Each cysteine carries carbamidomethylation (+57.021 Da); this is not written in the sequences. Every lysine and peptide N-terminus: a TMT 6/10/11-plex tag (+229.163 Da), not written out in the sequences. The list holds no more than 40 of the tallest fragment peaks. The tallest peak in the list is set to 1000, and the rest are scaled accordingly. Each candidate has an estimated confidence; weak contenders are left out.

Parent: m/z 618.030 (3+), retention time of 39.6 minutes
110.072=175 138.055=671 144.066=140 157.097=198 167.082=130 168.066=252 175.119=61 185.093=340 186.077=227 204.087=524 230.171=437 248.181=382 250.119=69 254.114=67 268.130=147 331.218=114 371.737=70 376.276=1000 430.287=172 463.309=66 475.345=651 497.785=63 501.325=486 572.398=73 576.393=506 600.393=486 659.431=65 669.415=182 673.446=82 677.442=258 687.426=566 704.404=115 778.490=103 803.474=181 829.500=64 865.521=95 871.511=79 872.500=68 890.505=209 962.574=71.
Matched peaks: none made
Match: no confident match

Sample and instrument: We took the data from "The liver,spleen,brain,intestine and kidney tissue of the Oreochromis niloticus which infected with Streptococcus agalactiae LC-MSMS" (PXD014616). Material from Oreochromis niloticus niloticus was analysed. Sample details: fraction: 5. The protein sample was treated with trypsin for digestion. Instrument: Q Exactive; fragmentation: HCD.